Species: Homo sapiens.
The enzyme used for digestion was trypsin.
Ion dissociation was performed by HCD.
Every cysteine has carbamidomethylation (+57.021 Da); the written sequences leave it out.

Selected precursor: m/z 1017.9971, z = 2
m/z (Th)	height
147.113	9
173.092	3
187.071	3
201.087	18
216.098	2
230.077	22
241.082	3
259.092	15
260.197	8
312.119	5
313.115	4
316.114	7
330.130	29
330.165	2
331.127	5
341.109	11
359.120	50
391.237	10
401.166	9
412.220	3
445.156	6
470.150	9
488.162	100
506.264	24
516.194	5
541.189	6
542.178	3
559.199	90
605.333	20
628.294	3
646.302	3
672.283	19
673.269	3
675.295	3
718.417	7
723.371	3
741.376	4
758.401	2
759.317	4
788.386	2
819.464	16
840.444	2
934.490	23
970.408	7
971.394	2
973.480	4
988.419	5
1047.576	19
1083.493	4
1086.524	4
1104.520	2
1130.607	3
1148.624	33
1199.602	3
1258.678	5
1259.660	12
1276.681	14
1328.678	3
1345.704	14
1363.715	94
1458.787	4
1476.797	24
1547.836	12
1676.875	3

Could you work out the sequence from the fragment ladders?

Since the precursor at m/z 1017.9971 has charge 2+, its neutral mass is 2033.980 Da.

From the C-terminus, the y series, with water plus one proton (19.018) as its origin:
y1 147.113: +128.095 = K
y2 260.197: +113.084 = L/I
y3 391.237: +131.040 = M
y4 506.264: +115.027 = D
y5 605.333: +99.069 = V
y6 718.417: +113.084 = L/I
y7 819.464: +101.047 = T
y8 934.490: +115.026 = D
y9 1047.576: +113.086 = L/I
y10 1148.624: +101.048 = T
y11 1276.681: +128.057 = Q
y12 1363.715: +87.034 = S
y13 1476.797: +113.082 = L/I
y14 1547.836: +71.039 = A
y15 1676.875: +129.039 = E
Intact peptide (MH+) less the final y ion: 358.11 = a gap, left open

b-ion ladder, read starting at the N-terminus, from a single proton (1.007):
b2 230.077: +229.070 = a gap that fits D + N (order open)
b3 359.120: +129.043 = E
b4 488.162: +129.042 = E
b5 559.199: +71.037 = A
b6 672.283: +113.084 = L/I
b7 759.317: +87.034 = S
b9 988.419: +229.102 = a gap that fits Q + T (order open)

Reading, N- to C-terminus: <gap 229.070>EEALSQTLDTLVDMLK (unresolved stretches are given as masses). L stands for leucine or isoleucine, which have the same mass.

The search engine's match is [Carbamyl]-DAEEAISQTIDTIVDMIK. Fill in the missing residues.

[Carbamyl]-DA weighs 229.070, for the gap of 229.070.
The whole peptide comes to 2033.983 Da, against 2033.980 measured.

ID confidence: secure
Peak assignments:
147.113  y(1)+ +K
260.197  y(2)+ +I
391.237  y(3)+ +M
506.264  y(4)+ +D
605.333  y(5)+ +V
718.417  y(6)+ +I
819.464  y(7)+ +T
934.490  y(8)+ +D
1047.576  y(9)+ +I
1148.624  y(10)+ +T
1276.681  y(11)+ +Q
1363.715  y(12)+ +S
1476.797  y(13)+ +I
1547.836  y(14)+ +A
1676.875  y(15)+ +E
230.077  b(2)+ +[Carbamyl]-DA
359.120  b(3)+ +E
488.162  b(4)+ +E
559.199  b(5)+ +A
672.283  b(6)+ +I
759.317  b(7)+ +S
988.419  b(9)+ +QT
1130.607  y(10)-H2O+
1258.678  y(11)-H2O+
1259.660  y(11)-NH3+
1345.704  y(12)-H2O+
1458.787  y(13)-H2O+
341.109  b(3)-H2O+
470.150  b(4)-H2O+
541.189  b(5)-H2O+
970.408  b(9)-H2O+
971.394  b(9)-NH3+
1083.493  b(10)-H2O+
331.127  a(3)+
173.092  int(AE-CO)
201.087  int(AE)
216.098  int(SQ)
241.082  int(EE-H2O)
259.092  int(EE)
312.119  int(AEE-H2O)
330.130  int(AEE)
330.165  int(TID)
401.166  int(AEEA)